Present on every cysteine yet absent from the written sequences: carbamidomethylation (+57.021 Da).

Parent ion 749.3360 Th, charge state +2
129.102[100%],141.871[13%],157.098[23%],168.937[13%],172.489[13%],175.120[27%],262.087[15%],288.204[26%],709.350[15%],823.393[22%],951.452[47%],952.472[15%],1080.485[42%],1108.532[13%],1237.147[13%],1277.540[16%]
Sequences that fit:
- GVGGM(ox)EGANYEEIR, 99%
Molecular formula: C61H96N18O24S
Monoisotopic mass: 1496.6566 Da
Mass error: +0.6 ppm
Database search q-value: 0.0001
Source protein: Probable transcriptional regulatory protein H16_A0916 (H16_A0916, Q0KD59)
Location: 73-86
Order taken from the database: G1-V2, G3-M5, G7-A8, Y10-E12
Annotated peaks:
129.102: a2
157.098: b2
175.120: y1
262.087: int GGM(ox)
288.204: y2
709.350: y5
823.393: y6
951.452: y8
1080.485: y9

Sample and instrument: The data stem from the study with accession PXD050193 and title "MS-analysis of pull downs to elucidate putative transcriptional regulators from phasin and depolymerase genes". The origin of the sample is Cupriavidus necator H16. Conditions of this sample: strain: Re2058/pCB113 (derived from H16); material: promoter pull-down eluate from crude protein extract; medium: mineral salts medium with canola oil and urea; treatment: promoter DNA pull-down. Digestion of the proteins employed trypsin. Mass spectrometer used: Q Exactive HF. Peaks come from MaxQuant's processed lists, in which most multiply charged fragments are given as 1+.